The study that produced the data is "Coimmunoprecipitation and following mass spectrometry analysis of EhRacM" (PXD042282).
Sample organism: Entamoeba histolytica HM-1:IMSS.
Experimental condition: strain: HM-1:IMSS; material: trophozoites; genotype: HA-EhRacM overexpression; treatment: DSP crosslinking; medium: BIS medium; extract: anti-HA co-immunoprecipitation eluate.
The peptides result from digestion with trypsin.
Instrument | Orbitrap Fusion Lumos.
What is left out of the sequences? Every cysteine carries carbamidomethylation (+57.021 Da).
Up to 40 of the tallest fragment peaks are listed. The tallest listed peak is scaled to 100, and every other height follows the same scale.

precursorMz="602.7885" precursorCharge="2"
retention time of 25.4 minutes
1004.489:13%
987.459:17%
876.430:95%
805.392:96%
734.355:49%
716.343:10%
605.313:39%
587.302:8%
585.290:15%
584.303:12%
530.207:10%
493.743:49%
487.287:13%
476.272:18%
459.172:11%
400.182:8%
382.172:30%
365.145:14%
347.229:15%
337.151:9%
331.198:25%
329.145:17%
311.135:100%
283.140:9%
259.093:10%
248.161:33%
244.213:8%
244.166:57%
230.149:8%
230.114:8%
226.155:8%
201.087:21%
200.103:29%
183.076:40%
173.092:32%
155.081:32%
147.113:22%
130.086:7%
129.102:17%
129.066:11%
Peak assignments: 147.113 is y1; 248.161 is y2; 347.229 is y3; 476.272 is y4; 605.313 is y5; 734.355 is y6; 805.392 is y7; 876.430 is y8; 1004.489 is y9; 201.087 is b2; 329.145 is b3; 400.182 is b4; 129.102 is y1-18; 130.086 is y1-17; 230.149 is y2-18; 587.302 is y5-18; 716.343 is y6-18; 987.459 is y9-17; 493.743 is y9-18^2; 183.076 is b2-18; 311.135 is b3-18; 382.172 is b4-18; 173.092 is a2; 200.103 is int. AQ; 259.093 is int. EE; 459.172 is int. AEEE
Shortlist:
#1 EAQAAEEEVTK - 99%
Mods: none; Calculated mass: 1203.5619 Da; Precursor error: +0.4 ppm; Explained intensity: 78%; Backbone bonds with an ion: 9 of 10; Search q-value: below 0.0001; Neutral mass: 1203.562 Da; Residues the ladder does not order: E1-A2